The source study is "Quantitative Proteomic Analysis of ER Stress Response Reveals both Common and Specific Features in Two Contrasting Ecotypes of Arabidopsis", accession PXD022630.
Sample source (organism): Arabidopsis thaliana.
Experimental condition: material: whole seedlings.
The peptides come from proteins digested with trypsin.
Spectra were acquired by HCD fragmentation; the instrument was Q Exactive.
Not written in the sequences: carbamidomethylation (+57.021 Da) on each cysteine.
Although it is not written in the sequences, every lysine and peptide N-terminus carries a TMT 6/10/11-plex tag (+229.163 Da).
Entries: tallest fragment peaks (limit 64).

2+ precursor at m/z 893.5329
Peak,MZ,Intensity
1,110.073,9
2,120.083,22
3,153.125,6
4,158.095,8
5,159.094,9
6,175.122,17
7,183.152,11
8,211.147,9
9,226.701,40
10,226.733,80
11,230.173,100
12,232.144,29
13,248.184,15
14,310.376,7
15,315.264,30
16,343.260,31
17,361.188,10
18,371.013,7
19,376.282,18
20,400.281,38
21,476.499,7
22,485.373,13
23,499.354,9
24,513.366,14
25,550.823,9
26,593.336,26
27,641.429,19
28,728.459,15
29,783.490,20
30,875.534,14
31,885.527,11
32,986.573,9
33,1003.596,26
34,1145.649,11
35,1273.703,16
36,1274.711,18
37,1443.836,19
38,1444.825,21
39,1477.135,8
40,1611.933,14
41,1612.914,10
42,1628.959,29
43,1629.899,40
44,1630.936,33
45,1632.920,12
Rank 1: LGIQSFQPILVEGR
Match confidence: 0.99
Chemical formula: C79[13C]4H137N20[15N]O22 | Calculated monoisotopic mass: 1785.0352 Da | Precursor mass error: +9.0 ppm | Backbone bonds with an ion: 10 of 13 | Source protein: DNA-directed RNA polymerase subunit beta' (rpoC1, P56763) | Observed mass: 1785.051 Da
Explained peaks:
230.173  whole tag
400.281  b2+
343.260  b1+
315.264  a1+
232.144  y2+
1003.596  b7+
120.083  F immonium
1444.825  y13+ iso1
783.490  y7+
641.429  b4+
1443.836  y13+
1274.711  y11+ iso1
175.122  y1+
1273.703  y11+
728.459  b5+
513.366  b3+
875.534  b6+
1611.933  b13+
485.373  a3+
183.152  internal PI-CO
1145.649  y10+
361.188  y3+
1612.914  b13+ iso1
211.147  internal PI
986.573  b7-NH3+
158.095  y1-NH3+